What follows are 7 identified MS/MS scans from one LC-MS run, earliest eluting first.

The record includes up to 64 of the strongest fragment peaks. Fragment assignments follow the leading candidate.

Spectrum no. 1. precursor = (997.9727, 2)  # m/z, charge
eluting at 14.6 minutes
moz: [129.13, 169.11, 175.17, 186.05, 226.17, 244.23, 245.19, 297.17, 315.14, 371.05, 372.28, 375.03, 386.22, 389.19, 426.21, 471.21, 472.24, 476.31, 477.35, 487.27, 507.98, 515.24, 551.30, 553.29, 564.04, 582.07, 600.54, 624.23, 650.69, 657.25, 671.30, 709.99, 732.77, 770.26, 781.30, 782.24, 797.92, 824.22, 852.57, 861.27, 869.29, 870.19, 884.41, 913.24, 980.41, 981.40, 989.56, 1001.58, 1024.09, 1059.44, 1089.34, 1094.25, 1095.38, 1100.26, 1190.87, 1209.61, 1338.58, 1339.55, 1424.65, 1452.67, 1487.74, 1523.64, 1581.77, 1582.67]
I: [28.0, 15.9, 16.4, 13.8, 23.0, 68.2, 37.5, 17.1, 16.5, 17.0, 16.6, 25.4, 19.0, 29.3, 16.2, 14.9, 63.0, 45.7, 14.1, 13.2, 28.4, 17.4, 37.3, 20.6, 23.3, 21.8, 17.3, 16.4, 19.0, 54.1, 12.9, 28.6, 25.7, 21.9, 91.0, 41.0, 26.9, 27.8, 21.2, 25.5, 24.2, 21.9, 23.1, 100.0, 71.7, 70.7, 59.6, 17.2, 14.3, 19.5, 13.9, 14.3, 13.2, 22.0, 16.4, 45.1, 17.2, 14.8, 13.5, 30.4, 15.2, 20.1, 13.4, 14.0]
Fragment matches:
- y2 +PK, 244.23
- y3 +M, 375.03
- y4 +P, 472.24
- y5 +K, 600.54
- y8 +WHG, 980.41
- y10 +DN, 1209.61
- y12 +NE, 1452.67
- y13 +E, 1581.77
- y15^2 +GV, 869.29
- y16^2 +S, 913.24
- b4, 315.14
- b14, 1523.64
- y1-H2O, 129.13
- y2-H2O, 226.17
- b4-H2O, 297.17
- b9-NH3, 884.41
- a5, 386.22
- a6, 515.24
- y6 or b7, 657.25
- y11 or b12, 1338.58
- y13 iso1, 1582.67
Best hit: GISGVENEDNWHGKPMPK (99%)
Formula: C86H131N25O28S; Monoisotopic mass: 1993.9316 Da; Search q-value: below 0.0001; Organism: Xenopus laevis; Order not shown by the fragments: G1-I2, N7-E8, D9-N10, W11-G13, P17-K18

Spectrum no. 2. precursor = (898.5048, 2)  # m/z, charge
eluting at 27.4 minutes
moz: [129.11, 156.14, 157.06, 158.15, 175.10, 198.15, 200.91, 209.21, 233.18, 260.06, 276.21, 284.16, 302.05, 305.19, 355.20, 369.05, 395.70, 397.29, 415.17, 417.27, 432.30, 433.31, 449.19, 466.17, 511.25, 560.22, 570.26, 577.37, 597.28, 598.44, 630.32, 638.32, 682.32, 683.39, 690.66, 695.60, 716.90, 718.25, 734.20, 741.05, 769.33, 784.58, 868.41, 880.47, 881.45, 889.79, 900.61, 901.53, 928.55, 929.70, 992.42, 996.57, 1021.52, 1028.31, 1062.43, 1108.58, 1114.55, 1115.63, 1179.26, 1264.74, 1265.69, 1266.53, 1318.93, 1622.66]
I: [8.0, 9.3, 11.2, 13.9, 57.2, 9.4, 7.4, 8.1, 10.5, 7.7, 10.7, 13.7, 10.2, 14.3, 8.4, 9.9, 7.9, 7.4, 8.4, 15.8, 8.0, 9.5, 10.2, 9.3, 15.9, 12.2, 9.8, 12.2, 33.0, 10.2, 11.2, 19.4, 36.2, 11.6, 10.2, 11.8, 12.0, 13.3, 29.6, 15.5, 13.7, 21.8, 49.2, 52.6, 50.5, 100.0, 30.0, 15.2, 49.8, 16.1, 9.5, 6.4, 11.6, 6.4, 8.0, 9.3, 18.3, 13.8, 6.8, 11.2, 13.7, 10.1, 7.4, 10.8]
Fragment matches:
- y1 +R, 175.10
- y8, 928.55
- y10 +AD, 1114.55
- b3 +RTP, 355.20
- b6 +VID, 682.32
- b8 +AD, 868.41
- b9 +K, 996.57
- y1-H2O, 157.06
- y1-NH3, 158.15
- a1, 129.11
- a12, 1265.69
- p-H2O^2, 889.79
- b6 iso1, 683.39
- y8 iso1, 929.70
- y10 iso1, 1115.63
Best hit: RTPVIDADKPISSQLR (90%)
Formula: C77H134N24O25; Monoisotopic mass: 1794.9952 Da; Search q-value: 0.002; Organism: Xenopus laevis; Order not shown by the fragments: R1-P3, V4-D6, A7-D8, P10-L15

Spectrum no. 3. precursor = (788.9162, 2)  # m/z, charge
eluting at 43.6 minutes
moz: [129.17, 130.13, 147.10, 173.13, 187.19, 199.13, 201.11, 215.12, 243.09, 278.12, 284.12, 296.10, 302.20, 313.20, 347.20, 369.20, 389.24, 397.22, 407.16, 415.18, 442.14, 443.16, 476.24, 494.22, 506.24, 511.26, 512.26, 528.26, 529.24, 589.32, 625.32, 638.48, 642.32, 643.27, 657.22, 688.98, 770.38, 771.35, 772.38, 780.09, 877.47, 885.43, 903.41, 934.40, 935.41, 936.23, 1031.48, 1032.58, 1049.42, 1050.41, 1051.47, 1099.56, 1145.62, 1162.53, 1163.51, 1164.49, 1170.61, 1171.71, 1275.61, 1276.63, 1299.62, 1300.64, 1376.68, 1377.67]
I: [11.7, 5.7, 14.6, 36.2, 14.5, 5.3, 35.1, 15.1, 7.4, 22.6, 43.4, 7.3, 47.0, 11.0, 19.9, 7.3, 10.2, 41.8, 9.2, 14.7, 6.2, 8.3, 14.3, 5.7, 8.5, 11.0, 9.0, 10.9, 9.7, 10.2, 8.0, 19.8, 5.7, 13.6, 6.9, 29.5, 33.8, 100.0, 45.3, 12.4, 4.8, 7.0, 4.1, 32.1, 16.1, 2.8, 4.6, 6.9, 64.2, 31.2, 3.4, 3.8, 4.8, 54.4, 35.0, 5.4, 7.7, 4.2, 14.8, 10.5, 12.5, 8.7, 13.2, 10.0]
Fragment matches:
- y1 +K, 147.10
- y2 +M, 278.12
- y3 +E, 407.16
- y4 +V, 506.24
- y7 +ENK, 877.47
- y8 +G, 934.40
- y9 +D, 1049.42
- y10 +L, 1162.53
- y11 +L, 1275.61
- y11^2, 638.48
- y12 +T, 1376.68
- y12^2, 688.98
- b2 +SL, 201.11
- b3 +T, 302.20
- b4 +L, 415.18
- b5 +L, 528.26
- b6 +D, 643.27
- b11, 1170.61
- b12 +E, 1299.62
- y9-H2O, 1031.48
- y10-NH3, 1145.62
- b3-H2O, 284.12
- b4-H2O, 397.22
- b5-NH3, 511.26
- b6-H2O, 625.32
- a2, 173.13
- p-H2O^2, 780.09
- y8 iso1, 935.41
- y9 iso1, 1050.41
- y10 iso1, 1163.51
- b11 iso1, 1171.71
- y11 iso1, 1276.63
- b12 iso1, 1300.64
- y12 iso1, 1377.67
Best hit: SLTLLDGENKVEMK (99%)
Formula: C67H117N17O24S; Monoisotopic mass: 1575.8178 Da; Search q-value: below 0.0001; Order not shown by the fragments: S1-L2, E8-K10

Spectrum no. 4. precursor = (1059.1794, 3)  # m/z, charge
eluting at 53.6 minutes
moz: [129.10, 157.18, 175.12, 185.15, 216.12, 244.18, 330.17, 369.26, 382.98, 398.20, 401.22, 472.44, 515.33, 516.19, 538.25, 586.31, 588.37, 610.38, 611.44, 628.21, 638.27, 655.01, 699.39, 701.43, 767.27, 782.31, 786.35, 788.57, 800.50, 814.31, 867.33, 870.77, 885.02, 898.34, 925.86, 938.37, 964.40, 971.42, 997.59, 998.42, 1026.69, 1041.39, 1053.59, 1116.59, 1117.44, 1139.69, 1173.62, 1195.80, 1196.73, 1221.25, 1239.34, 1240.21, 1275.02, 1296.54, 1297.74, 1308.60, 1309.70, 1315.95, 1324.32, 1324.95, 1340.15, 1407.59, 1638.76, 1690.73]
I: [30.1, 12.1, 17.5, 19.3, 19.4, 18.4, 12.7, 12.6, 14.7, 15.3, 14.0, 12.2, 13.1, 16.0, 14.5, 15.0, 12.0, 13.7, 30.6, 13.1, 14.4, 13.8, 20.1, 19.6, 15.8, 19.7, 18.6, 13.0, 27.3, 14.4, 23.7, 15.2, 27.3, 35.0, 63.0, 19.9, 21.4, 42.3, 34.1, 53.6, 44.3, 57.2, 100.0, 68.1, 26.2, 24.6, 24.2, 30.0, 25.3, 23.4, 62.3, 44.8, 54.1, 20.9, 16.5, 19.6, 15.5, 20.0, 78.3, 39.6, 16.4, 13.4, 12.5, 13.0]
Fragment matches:
- y1 +R, 175.12
- y5, 638.27
- y6 +E, 767.27
- y7 +M, 898.34
- y9^2 +HW, 611.44
- y10 +S, 1308.60
- y10^2, 655.01
- y11 +V, 1407.59
- y16^2, 998.42
- y20^2, 1195.80
- y21^2 +S, 1239.34
- y23^2 +GL, 1324.32
- y25^3 +DK, 964.40
- b2 +LA, 185.15
- b4 +TD, 401.22
- b6 +KG, 586.31
- b7 +L, 699.39
- b8 +S, 786.35
- b17^2, 885.02
- b21^2, 1139.69
- a2 or y1-H2O, 157.18
- y24^3 or b18-H2O^2, 925.86
- p-H2O^3, 1053.59
- y10 iso1, 1309.70
Best hit: LATDKGLSGSHLTEQTEVSHWMEFSQTR (99%)
Formula: C136H211N39O47S; Monoisotopic mass: 3174.5040 Da; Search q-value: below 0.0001; Order not shown by the fragments: L1-A2, G9-L12, T13-E17, H20-W21, F24-T27

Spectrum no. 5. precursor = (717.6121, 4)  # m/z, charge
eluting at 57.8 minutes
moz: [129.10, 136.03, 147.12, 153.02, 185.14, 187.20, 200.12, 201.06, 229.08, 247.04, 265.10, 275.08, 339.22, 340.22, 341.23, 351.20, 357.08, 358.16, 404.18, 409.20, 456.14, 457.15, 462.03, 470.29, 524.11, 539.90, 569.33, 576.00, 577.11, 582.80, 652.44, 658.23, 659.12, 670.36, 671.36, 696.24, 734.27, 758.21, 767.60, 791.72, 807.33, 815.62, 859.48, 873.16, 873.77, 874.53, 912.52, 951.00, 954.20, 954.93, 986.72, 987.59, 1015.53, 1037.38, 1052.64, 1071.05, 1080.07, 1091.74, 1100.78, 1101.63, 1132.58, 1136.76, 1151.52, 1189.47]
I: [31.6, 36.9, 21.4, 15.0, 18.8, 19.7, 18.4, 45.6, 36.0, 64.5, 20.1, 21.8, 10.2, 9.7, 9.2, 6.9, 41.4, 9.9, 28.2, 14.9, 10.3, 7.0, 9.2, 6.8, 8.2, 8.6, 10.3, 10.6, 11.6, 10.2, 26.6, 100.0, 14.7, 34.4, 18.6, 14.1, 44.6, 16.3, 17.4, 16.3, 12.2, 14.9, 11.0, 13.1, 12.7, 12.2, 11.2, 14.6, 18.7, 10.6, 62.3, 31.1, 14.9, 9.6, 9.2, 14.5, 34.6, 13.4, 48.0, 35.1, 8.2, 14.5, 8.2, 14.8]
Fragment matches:
- y1 +K, 147.12
- y2 +Q, 275.08
- y6, 670.36
- y7 +H, 807.33
- y7^2, 404.18
- y9 +DD, 1037.38
- y10^2 +I, 576.00
- y15^3, 582.80
- y17^2 +PE, 986.72
- y17^3, 658.23
- y19^2 +PM, 1100.78
- y19^3, 734.27
- b2 +VE, 229.08
- b3 +Q, 357.08
- b5 +VL, 569.33
- b15^2, 859.48
- y1-H2O, 129.10
- y10-H2O, 1132.58
- b3-H2O, 339.22
- a2, 201.06
- b4 or y4-H2O, 456.14
- b3 iso1, 358.16
- y6 iso1, 671.36
Best hit: VEQVLVPMPEHSELEIDDHPVAQQK (99%)
Formula: C125H199N33O42S; Monoisotopic mass: 2866.4171 Da; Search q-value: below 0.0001; Order not shown by the fragments: V1-E2, V4-L5, P7-M8, P9-E10, H11-E15, P20-Q23

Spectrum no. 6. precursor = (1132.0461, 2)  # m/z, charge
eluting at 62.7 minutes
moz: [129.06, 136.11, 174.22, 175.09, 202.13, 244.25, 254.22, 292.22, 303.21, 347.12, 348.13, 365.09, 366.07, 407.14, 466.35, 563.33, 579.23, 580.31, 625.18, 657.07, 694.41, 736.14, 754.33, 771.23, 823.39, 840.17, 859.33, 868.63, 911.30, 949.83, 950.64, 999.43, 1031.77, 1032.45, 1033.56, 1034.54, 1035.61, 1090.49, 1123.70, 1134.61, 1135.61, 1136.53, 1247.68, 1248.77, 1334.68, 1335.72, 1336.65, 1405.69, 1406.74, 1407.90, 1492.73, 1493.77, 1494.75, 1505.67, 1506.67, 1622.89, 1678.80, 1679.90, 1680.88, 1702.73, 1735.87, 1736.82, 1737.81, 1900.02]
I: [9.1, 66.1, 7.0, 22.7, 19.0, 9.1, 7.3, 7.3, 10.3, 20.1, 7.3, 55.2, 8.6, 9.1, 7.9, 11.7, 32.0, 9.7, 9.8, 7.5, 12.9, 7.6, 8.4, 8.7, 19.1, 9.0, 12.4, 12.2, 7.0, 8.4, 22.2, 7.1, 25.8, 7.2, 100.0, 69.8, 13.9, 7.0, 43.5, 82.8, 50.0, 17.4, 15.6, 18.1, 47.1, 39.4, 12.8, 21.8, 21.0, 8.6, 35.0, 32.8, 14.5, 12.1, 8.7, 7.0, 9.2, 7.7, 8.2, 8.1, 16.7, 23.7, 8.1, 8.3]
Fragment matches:
- y1 +R, 175.09
- y2 +K, 303.21
- y3 +Y, 466.35
- y4 +L, 579.23
- y5 +D, 694.41
- y6 +E, 823.39
- y8 +PL, 1033.56
- y9 +T, 1134.61
- y10 +I, 1247.68
- y11 +S, 1334.68
- y12 +A, 1405.69
- y13 +S, 1492.73
- y15 +GE, 1678.80
- y16 +G, 1735.87
- y16^2, 868.63
- y17^2 +Y, 949.83
- y18^2 +Y, 1031.77
- b2 +NS, 202.13
- b3 +Y, 365.09
- b7, 771.23
- b3-H2O, 347.12
- b6-NH3, 625.18
- b7-NH3, 754.33
- b9-H2O, 911.30
- b10-NH3, 999.43
- a2, 174.22
- y15^2 or b8-H2O, 840.17
- imm(Y), 136.11
- b3 iso1, 366.07
- y4 iso1, 580.31
- y8 iso1, 1034.54
- y9 iso1, 1135.61
- y11 iso1, 1335.72
- y12 iso1, 1406.74
- y13 iso1, 1493.77
- y15 iso1, 1679.90
Best hit: NSYYGGESASITPLEDLYKR (99%)
Formula: C100H151N25O35; Monoisotopic mass: 2262.0804 Da; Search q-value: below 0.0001; Order not shown by the fragments: N1-S2, G6-E7, P13-L14

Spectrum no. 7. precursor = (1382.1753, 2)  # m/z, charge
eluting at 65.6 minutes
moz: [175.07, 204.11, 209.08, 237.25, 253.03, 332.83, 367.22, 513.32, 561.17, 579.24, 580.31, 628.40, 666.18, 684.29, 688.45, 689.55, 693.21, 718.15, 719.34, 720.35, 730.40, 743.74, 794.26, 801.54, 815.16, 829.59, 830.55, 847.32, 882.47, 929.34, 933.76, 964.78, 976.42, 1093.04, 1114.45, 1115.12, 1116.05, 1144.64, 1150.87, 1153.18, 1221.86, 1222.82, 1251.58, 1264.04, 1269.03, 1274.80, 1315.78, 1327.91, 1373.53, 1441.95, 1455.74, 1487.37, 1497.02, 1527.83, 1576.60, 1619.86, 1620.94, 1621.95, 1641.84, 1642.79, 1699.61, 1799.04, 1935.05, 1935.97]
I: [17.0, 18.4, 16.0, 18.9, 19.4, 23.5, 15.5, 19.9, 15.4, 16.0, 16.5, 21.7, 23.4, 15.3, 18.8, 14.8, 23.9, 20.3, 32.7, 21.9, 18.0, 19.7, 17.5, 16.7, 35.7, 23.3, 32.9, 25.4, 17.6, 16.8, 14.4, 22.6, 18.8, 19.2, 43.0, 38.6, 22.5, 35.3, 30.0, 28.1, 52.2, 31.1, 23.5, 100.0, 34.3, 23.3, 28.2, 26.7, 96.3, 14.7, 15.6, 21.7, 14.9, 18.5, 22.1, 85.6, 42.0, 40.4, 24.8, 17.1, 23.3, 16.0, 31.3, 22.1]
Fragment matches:
- y1 +R, 175.07
- y8, 976.42
- y12, 1455.74
- y13 +W, 1641.84
- y18^2, 1093.04
- y19^2 +D, 1150.87
- y21^2 +NI, 1264.04
- b2 +HV, 237.25
- b5 +NID, 579.24
- b5-H2O, 561.17
- a2, 209.08
- a6, 688.45
- a7, 801.54
- y7 or b7, 829.59
- y16 or b16, 1935.05
- p-H2O^2, 1373.53
- y13 iso1, 1642.79
Best hit: HVNIDHLHVGWYQSTFYGTFVSR (99%)
Formula: C129H179N35O34; Monoisotopic mass: 2762.3354 Da; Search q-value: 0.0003; Organism: Xenopus laevis; Order not shown by the fragments: H1-V2, N3-I4, H6-G10, Y12-T15, F16-S22

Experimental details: Taxonomy: Xenopus laevis. Experimental condition: material: egg extract; extract: biotinylated H3.3 N-terminal tail peptide pull-down, streptavidin beads. The protein sample was treated with trypsin for digestion. Fragmentation: HCD; instrument: Orbitrap Fusion. Fragment m/z values are accurate only to about 0.5.